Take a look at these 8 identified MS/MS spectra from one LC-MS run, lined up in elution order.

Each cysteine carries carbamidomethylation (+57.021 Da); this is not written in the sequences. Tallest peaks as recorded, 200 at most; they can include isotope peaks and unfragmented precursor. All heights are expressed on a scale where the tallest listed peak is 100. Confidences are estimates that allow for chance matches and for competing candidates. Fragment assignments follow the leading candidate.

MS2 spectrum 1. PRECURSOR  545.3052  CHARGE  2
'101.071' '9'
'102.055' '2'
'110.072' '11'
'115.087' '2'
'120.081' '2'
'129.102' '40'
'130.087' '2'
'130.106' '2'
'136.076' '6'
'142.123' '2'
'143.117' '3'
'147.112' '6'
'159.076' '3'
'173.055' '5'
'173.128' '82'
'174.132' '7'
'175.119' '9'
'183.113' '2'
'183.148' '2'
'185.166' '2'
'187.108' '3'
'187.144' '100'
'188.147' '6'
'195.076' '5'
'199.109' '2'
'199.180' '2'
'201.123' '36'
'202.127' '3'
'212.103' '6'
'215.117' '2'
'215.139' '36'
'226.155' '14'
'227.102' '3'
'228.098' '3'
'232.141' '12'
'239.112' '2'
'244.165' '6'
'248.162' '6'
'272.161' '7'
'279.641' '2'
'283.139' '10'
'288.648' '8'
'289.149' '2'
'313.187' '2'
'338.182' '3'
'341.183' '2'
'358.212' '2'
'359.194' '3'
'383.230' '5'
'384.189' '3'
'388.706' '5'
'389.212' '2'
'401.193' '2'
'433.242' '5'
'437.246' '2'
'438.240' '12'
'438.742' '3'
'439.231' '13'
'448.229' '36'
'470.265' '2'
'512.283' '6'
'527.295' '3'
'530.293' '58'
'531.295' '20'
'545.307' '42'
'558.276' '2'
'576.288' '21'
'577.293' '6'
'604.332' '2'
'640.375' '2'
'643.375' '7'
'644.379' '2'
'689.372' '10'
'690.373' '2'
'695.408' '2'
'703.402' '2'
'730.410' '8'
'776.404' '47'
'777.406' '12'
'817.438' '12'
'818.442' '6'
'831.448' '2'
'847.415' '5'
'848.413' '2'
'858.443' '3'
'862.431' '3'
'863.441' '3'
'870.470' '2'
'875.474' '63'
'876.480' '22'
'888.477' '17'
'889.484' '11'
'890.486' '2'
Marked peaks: 175.119 y(1)+ +R; 338.182 y(2)+ +Y; 439.231 y(3)+ +T; 576.288 y(4)+ +H; 288.648 y(4)++; 689.372 y(5)+ +I; 776.404 y(6)+ +S; 388.706 y(6)++; 875.474 y(7)+ +V; 438.240 y(7)++; 215.139 b(2)+ +TI; 558.276 y(4)-H2O+; 279.641 y(4)-H2O++; 858.443 y(7)-NH3+; 383.230 b(4)-H2O+; 187.144 a(2)+; 545.307 precursor++; 173.128 int SI-CO; 183.113 int SI-H2O; 187.108 int VS; 201.123 int SI; 239.112 int HT; 110.072 imm(H); 136.076 imm(Y); 174.132 int SI-CO isotope; 188.147 a(2)+ isotope; 202.127 int SI isotope; 289.149 y(4)++ isotope; 438.742 y(7)++ isotope; 577.293 y(4)+ isotope; 690.373 y(5)+ isotope; 777.406 y(6)+ isotope; 876.480 y(7)+ isotope
Likeliest peptide: TIVSIHTYR
Confidence: very strong, 99%

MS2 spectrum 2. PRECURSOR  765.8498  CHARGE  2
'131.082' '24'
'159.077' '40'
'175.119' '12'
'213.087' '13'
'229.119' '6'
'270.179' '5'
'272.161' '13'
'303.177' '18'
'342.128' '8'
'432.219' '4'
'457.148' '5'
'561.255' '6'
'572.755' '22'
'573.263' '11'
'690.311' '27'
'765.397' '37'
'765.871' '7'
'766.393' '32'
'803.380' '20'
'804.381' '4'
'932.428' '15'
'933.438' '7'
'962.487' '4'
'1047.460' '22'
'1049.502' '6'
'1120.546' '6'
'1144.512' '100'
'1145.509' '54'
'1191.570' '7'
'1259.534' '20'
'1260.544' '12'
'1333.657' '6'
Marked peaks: 175.119 y(1)+ +R; 303.177 y(2)+ +Q; 432.219 y(3)+ +E; 561.255 y(4)+ +E; 690.311 y(5)+ +E; 803.380 y(6)+ +I; 932.428 y(7)+ +E; 1047.460 y(8)+ +D; 1144.512 y(9)+ +P; 572.755 y(9)++; 1259.534 y(10)+ +D; 159.077 b(2)+ +SA; 272.161 b(3)+ +L; 131.082 a(2)+; 213.087 int DP; 229.119 int LD; 342.128 int PDE; 573.263 y(9)++ isotope; 804.381 y(6)+ isotope; 933.438 y(7)+ isotope; 1145.509 y(9)+ isotope; 1260.544 y(10)+ isotope
Likeliest peptide: SALDPDEIEEEQR
Confidence: very strong, 99%

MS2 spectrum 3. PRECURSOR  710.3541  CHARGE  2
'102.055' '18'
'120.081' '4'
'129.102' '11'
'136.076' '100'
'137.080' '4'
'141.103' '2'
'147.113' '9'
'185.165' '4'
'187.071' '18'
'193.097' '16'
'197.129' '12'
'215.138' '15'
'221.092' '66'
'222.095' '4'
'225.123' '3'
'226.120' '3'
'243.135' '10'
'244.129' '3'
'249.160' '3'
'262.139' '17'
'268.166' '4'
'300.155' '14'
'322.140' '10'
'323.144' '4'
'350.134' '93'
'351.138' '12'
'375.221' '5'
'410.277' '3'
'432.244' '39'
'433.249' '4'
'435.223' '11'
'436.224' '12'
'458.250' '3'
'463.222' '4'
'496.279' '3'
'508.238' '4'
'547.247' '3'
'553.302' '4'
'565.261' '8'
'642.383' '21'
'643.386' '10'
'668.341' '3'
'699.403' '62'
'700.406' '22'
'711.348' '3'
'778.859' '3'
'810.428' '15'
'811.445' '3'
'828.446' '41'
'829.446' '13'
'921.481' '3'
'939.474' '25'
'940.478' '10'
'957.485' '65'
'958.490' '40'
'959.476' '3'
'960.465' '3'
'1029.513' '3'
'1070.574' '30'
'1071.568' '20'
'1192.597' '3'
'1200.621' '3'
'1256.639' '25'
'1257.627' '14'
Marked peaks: 147.113 y(1)+ +K; 262.139 y(2)+ +D; 375.221 y(3)+ +L; 432.244 y(4)+ +G; 642.383 y(6)+ +PL; 699.403 y(7)+ +G; 828.446 y(8)+ +E; 957.485 y(9)+ +E; 1070.574 y(10)+ +I; 1256.639 y(12)+ +GE; 221.092 b(2)+ +YG; 350.134 b(3)+ +E; 463.222 b(4)+ +I; 129.102 y(1)-H2O+; 244.129 y(2)-H2O+; 810.428 y(8)-H2O+; 939.474 y(9)-H2O+; 193.097 a(2)+; 322.140 a(3)+; 435.223 a(4)+; 187.071 int GE; 215.138 int EI-CO; 225.123 int EI-H2O; 243.135 int EI; 268.166 int GPL; 300.155 int GEI; 496.279 int PLGLD; 102.055 imm(E); 136.076 imm(Y); 137.080 imm(Y) isotope; 222.095 b(2)+ isotope; 323.144 a(3)+ isotope; 351.138 b(3)+ isotope; 433.249 y(4)+ isotope; 643.386 y(6)+ isotope; 700.406 y(7)+ isotope; 829.446 y(8)+ isotope; 940.478 y(9)-H2O+ isotope; 958.490 y(9)+ isotope; 1071.568 y(10)+ isotope
Likeliest peptide: YGEIEEGPLGLDK
Confidence: very strong, 99%

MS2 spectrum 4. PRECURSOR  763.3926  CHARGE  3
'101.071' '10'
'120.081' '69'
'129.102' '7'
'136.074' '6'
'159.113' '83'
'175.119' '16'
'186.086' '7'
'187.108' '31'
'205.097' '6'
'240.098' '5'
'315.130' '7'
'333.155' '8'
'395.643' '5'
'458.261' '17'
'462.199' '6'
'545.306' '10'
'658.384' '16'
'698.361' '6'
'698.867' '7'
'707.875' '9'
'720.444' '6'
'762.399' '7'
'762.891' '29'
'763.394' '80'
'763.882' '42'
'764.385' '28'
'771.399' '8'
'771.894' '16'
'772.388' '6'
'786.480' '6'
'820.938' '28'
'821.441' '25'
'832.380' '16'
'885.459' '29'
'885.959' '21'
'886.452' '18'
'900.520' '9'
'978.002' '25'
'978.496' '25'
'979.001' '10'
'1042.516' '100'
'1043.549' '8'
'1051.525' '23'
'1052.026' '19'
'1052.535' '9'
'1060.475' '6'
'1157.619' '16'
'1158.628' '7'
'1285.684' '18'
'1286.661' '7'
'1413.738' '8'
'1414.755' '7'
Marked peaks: 175.119 y(1)+ +R; 545.306 y(4)+ +EQL; 658.384 y(5)+ +L; 786.480 y(6)+ +K; 900.520 y(7)+ +N; 1157.619 y(10)+ +DAA; 1285.684 y(11)+ +Q; 1413.738 y(12)+ +Q; 771.399 y(13)++ +Q; 820.938 y(14)++ +V; 885.459 y(15)++ +E; 978.002 y(17)++ +GQ; 1051.525 y(18)++ +F; 187.108 b(2)+ +SV; 698.361 y(12)-H2O++; 698.867 y(12)-NH3++; 1042.516 y(18)-H2O++; 159.113 a(2)+; 763.394 precursor+++; 186.086 int GQ; 205.097 int FG; 315.130 int GQE; 333.155 int FGQ; 462.199 int FGQE; 101.071 imm(Q); 120.081 imm(F); 821.441 y(14)++ isotope; 885.959 y(15)++ isotope; 978.496 y(17)++ isotope; 979.001 y(17)++ 2nd isotope; 1052.026 y(18)++ isotope; 1052.535 y(18)++ 2nd isotope; 1158.628 y(10)+ isotope
Likeliest peptide: SVFGQEVQQQDAANKLEQLR
Confidence: very strong, 99%

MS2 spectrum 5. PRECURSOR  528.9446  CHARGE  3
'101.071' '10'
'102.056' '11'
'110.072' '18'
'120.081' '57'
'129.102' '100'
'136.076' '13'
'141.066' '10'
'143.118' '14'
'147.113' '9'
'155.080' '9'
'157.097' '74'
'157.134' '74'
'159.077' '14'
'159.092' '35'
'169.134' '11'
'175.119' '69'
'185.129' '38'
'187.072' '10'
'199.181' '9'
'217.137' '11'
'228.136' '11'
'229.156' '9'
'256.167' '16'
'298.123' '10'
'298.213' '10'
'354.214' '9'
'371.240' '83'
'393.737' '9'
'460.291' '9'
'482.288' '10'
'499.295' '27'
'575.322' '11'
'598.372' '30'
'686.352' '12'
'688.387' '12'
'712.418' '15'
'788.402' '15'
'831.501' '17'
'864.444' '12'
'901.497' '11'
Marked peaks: 175.119 y(1)+ +R; 371.240 y(3)+ +PV; 499.295 y(4)+ +Q; 598.372 y(5)+ +V; 712.418 y(6)+ +N; 185.129 b(2)+ +AI; 298.213 b(3)+ +L; 354.214 y(3)-NH3+; 157.134 a(2)+; 228.136 int VQ; 101.071 imm(Q); 102.056 imm(E); 159.092 imm(W)
Likeliest peptide: AILMEEWNVQPVR
Confidence: very strong, 99%

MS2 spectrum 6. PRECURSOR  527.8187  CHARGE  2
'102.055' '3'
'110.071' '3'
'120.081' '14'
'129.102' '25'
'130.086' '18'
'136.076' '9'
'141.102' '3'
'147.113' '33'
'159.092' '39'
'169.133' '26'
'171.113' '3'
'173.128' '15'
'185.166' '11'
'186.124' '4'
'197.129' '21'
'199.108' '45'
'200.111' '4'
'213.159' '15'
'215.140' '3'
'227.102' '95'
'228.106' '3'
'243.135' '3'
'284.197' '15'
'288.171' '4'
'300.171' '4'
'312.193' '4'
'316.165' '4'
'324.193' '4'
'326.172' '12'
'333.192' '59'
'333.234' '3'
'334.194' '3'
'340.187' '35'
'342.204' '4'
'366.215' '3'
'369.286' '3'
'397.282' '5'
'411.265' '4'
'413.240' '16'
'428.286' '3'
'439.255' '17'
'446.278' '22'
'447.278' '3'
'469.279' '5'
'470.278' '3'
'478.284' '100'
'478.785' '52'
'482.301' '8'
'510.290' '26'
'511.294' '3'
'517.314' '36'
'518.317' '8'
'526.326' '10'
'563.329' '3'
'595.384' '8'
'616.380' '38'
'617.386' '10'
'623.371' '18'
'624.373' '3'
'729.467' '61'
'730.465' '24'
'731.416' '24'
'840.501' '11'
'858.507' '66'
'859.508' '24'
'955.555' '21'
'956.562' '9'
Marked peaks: 147.113 y(1)+ +K; 333.192 y(2)+ +W; 446.278 y(3)+ +L; 517.314 y(4)+ +A; 616.380 y(5)+ +V; 729.467 y(6)+ +I; 858.507 y(7)+ +E; 955.555 y(8)+ +P; 478.284 y(8)++; 197.129 b(2)+ +VP; 326.172 b(3)+ +E; 439.255 b(4)+ +I; 129.102 y(1)-H2O+; 130.086 y(1)-NH3+; 316.165 y(2)-NH3+; 840.501 y(7)-H2O+; 469.279 y(8)-H2O++; 169.133 a(2)+; 171.113 int VA; 185.166 int IV-CO; 199.108 int PE-CO; 213.159 int IV; 215.140 int EI-CO; 227.102 int PE; 243.135 int EI; 284.197 int IVA; 300.171 int LW; 324.193 int EIV-H2O; 340.187 int PEI; 342.204 int EIV; 397.282 int IVAL; 413.240 int EIVA; 470.278 int VALW; 510.290 int PEIVA; 102.055 imm(E); 159.092 imm(W); 200.111 int PE-CO isotope; 228.106 int PE isotope; 334.194 y(2)+ isotope; 447.278 y(3)+ isotope; 478.785 y(8)++ isotope; 511.294 int PEIVA isotope; 518.317 y(4)+ isotope; 617.386 y(5)+ isotope; 730.465 y(6)+ isotope; 859.508 y(7)+ isotope; 956.562 y(8)+ isotope
Likeliest peptide: VPEIVALWK
Confidence: very strong, 99%

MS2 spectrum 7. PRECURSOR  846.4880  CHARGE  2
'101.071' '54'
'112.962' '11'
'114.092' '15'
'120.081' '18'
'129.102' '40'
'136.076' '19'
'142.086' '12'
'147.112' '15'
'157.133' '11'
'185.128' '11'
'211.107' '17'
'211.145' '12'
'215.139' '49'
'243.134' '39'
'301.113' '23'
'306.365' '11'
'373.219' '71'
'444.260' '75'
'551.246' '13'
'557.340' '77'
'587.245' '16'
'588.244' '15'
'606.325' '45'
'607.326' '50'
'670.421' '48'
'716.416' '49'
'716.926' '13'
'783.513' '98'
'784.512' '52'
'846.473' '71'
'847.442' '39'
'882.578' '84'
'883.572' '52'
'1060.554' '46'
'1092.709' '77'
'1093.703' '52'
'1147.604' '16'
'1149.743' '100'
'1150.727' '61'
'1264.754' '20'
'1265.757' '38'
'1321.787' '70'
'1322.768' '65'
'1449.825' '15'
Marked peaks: 373.219 y(3)+ +PTR; 444.260 y(4)+ +A; 557.340 y(5)+ +L; 670.421 y(6)+ +I; 783.513 y(7)+ +L; 882.578 y(8)+ +V; 1092.709 y(10)+ +PI; 1149.743 y(11)+ +G; 1264.754 y(12)+ +D; 1321.787 y(13)+ +G; 1449.825 y(14)+ +Q; 243.134 b(2)+ +LE; 716.416 y(14)-H2O++; 215.139 a(2)+; 157.133 int LA-CO; 185.128 int LA; 211.145 int PI; 301.113 int QGD; 101.071 imm(Q); 784.512 y(7)+ isotope; 1093.703 y(10)+ isotope
Likeliest peptide: LEQGDGPIVLILAPTR
Confidence: very strong, 99%

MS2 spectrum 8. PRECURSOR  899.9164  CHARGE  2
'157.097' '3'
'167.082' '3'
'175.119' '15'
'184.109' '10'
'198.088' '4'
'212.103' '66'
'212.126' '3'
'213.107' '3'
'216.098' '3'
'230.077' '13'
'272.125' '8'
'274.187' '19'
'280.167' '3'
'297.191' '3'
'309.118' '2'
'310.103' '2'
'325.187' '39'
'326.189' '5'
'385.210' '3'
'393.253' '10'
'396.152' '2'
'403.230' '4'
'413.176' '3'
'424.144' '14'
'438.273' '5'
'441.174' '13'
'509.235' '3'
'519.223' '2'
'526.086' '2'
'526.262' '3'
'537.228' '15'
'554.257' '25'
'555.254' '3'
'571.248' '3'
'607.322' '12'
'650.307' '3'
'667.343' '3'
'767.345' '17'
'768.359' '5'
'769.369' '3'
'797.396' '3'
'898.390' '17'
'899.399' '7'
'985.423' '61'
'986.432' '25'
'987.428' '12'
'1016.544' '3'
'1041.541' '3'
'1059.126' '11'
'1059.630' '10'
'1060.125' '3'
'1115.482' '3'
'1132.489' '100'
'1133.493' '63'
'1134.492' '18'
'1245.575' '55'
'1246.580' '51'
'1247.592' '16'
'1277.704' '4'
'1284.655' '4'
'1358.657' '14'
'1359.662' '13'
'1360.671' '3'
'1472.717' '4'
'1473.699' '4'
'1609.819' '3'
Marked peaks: 175.119 y(1)+ +R; 274.187 y(2)+ +V; 403.230 y(3)+ +E; 607.322 y(5)+ +GF; 767.345 y(6)+ +C; 985.423 y(8)+ +SM; 1132.489 y(9)+ +F; 1245.575 y(10)+ +L; 1358.657 y(11)+ +L; 230.077 b(2)+ +DN; 441.174 b(4)+ +PN; 554.257 b(5)+ +L; 667.343 b(6)+ +L; 309.118 b(3)-H2O+; 310.103 b(3)-NH3+; 424.144 b(4)-NH3+; 537.228 b(5)-NH3+; 413.176 a(4)+; 526.262 a(5)+; 184.109 int NP-CO; 212.103 int NP; 325.187 int PNL; 438.273 int PNLL; 213.107 int NP isotope; 326.189 int PNL isotope; 986.432 y(8)+ isotope; 987.428 y(8)+ 2nd isotope; 1133.493 y(9)+ isotope; 1134.492 y(9)+ 2nd isotope; 1246.580 y(10)+ isotope; 1247.592 y(10)+ 2nd isotope; 1359.662 y(11)+ isotope; 1360.671 y(11)+ 2nd isotope
Likeliest peptide: DNPNLLFSMCGFEVR
Confidence: very strong, 99%

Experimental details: The enzyme used for digestion was trypsin. Spectra were acquired on Q Exactive.